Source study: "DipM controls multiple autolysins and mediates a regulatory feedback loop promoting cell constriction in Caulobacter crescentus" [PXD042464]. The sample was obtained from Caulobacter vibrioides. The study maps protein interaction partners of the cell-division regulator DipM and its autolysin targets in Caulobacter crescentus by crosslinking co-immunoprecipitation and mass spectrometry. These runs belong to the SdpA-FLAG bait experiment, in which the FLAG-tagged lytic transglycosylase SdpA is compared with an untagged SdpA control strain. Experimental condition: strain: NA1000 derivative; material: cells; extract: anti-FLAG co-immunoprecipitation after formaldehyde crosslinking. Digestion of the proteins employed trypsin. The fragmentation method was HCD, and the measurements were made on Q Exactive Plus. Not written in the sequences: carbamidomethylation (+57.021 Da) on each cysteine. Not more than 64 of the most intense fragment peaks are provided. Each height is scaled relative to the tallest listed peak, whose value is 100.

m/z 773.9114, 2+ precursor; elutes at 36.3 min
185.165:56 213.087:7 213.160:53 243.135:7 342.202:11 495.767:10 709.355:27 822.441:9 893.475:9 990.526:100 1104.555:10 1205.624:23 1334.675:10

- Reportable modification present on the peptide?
  No.

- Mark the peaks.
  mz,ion
709.355,y7
822.441,y8
893.475,y9
990.526,y10
495.767,y10 2+
1104.555,y11
1205.624,y12
1334.675,y13
213.160,b2
342.202,b3
185.165,a2
243.135,internal-LE

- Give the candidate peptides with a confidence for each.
  VLETNPALTTMTGAK (prob. 99%)

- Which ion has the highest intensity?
  m/z 990.526 is assigned as y10, that is, the last 10 residues (PALTTMTGAK), charge 1+.

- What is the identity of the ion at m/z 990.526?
  m/z 990.526, ion y10, the last 10 residues (PALTTMTGAK), charge 1+.